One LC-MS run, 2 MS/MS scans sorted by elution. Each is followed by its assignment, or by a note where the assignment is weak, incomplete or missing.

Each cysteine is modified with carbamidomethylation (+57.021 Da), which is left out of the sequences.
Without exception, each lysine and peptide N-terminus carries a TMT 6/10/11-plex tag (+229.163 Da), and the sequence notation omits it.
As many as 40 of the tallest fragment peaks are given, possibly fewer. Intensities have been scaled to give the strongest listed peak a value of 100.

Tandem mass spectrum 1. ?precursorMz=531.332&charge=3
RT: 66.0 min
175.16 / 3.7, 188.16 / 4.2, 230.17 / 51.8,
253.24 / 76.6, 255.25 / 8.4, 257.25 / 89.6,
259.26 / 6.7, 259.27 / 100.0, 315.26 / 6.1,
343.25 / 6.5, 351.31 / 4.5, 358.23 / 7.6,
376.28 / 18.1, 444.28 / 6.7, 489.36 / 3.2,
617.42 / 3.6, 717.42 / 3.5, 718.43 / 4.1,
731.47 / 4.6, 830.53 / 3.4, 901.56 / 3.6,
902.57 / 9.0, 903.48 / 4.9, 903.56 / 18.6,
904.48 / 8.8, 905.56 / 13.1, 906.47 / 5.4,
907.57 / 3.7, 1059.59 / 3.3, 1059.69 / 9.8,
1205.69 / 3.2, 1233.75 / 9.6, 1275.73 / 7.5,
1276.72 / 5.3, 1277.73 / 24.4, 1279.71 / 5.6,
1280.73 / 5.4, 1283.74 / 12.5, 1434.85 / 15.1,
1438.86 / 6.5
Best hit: QMKEQIK
Est. probability: 0.60
Measured neutral mass: 1590.974 Da
Explained peaks: 376.28 is y1, 489.36 is y2, 617.42 is y3, 358.23 is b1, 230.17 is whole tag

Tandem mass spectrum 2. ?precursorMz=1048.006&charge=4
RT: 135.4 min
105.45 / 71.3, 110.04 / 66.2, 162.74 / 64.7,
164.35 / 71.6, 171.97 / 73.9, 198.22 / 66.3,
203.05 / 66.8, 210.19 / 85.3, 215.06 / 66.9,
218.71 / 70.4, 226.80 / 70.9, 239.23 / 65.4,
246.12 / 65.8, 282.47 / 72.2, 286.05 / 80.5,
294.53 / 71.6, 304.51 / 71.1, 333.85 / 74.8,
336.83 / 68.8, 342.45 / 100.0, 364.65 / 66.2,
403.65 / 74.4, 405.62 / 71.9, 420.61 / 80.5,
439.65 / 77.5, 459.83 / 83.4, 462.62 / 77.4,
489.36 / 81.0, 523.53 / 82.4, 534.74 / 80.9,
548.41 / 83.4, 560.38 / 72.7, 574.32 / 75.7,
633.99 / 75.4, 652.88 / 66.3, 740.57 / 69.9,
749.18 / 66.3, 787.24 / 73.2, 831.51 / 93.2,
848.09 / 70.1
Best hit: not identified
Measured neutral mass: 4187.995 Da

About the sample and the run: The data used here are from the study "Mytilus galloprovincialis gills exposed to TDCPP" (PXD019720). The sample was sourced from Mytilus galloprovincialis. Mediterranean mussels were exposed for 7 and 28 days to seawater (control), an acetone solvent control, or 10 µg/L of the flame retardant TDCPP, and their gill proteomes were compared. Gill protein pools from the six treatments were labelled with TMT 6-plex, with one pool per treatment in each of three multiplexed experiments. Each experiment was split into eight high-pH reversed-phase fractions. The sample: run type: fraction series; material: gills; mixed conditions: control, solvent control (acetone) and TDCPP 10 µg/L at 7 and 28 days; extract: high pH reversed-phase peptide fraction; fraction: fraction 6. Protease: trypsin. Instrument of acquisition: LTQ Orbitrap Elite.